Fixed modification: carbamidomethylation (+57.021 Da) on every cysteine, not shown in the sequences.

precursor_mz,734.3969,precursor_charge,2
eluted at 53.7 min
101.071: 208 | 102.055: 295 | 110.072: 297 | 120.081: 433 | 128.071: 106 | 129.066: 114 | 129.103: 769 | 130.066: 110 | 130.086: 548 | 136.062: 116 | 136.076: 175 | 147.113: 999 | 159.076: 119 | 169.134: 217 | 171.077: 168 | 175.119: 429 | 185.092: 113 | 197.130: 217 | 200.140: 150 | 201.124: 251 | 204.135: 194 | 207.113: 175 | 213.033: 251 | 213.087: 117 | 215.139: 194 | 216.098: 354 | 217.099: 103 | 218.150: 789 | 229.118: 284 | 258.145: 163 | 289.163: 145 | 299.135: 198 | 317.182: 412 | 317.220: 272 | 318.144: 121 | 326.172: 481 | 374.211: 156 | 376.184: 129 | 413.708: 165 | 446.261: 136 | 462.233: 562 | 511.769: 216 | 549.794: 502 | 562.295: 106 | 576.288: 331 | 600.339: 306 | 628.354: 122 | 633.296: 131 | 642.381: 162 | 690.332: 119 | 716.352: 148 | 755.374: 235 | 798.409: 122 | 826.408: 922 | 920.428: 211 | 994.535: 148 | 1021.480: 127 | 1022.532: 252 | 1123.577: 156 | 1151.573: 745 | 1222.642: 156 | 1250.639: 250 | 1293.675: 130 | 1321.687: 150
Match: PDRSEVAAPVEVAK
P(correct): 99%
Molecular formula: C63H106N18O22 | Precursor mass error: +4.3 ppm | Intensity explained: 62% | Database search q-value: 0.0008 | Species: Caenorhabditis elegans | Residues whose order the peaks leave open: P1-D2, R3-A7
Fragment annotation: y1 147.113, y2 218.150, y3 317.220, y4 446.261, y6 642.381, y12++ 628.354, b2 213.087, b7 755.374, b8 826.408, b8++ 413.708, b9++ 462.233, b10 1022.532, b10++ 511.769, b11 1151.573, b11++ 576.288, b12 1250.639, b13 1321.687, y1-H2O 129.103, y1-NH3 130.086, y2-H2O 200.140, y2-NH3 201.124, a2 185.092, a8 798.409, a10 994.535, a11 1123.577, a12 1222.642, a13 1293.675, internal PV-CO 169.134, internal PV 197.130, internal EV 229.118, internal PVE 326.172, E immonium 102.055

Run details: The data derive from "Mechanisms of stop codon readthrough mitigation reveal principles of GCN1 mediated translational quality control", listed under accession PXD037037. Organisms in this study: Caenorhabditis elegans and Homo sapiens. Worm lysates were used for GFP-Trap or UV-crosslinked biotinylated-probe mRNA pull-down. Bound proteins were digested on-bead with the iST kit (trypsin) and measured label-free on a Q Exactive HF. Protease: trypsin. The fragmentation method was HCD, and the measurements were made on Q Exactive HF.